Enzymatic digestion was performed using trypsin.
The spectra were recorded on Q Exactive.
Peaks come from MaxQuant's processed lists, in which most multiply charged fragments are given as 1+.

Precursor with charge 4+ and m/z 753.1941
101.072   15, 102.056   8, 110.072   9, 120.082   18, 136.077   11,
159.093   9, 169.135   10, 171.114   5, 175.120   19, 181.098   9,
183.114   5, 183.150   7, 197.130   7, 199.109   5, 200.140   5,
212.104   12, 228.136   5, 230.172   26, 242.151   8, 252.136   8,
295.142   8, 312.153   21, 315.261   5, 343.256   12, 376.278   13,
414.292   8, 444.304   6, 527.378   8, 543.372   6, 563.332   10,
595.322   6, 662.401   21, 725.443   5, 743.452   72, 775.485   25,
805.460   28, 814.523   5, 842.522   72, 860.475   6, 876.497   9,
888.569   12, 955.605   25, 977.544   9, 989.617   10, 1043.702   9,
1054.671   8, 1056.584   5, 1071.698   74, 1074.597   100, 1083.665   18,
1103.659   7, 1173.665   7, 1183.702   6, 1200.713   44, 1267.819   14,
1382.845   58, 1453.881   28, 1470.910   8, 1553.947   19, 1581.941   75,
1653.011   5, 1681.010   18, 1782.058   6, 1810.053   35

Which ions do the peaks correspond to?
101.072 → immonium Q
102.056 → immonium E
120.082 → immonium F
169.135 → internal PV-CO
175.120 → y1
197.130 → internal PV
200.140 → internal QV-CO
212.104 → internal PN
228.136 → internal QV
230.172 → intact tag
315.261 → a1
343.256 → b1
444.304 → b2
543.372 → b3
563.332 → y4
662.401 → y5
775.485 → y6
805.460 → y14-H2O++
888.569 → y7
989.617 → y8
1043.702 → a6
1054.671 → b6-NH3
1071.698 → b6
1103.659 → y9
1200.713 → y10
1267.819 → b8
1382.845 → b9
1453.881 → b10
1553.947 → a11
1581.941 → b11
1653.011 → a12
1681.010 → b12
1782.058 → a13
1810.053 → b13

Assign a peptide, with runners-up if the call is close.
(+229.16)-LTVNGK(+229.16)PVDAQVEPNTLLVQFLR
Posterior probability: 0.99

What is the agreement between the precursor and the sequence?
The calculated m/z equals 753.1930; accordingly, the error equals +1.5 ppm.

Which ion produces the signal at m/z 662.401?
The signal at m/z 662.401 corresponds to y5, namely the last 5 residues (VQFLR), charge 1+.

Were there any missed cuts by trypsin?
No site was missed.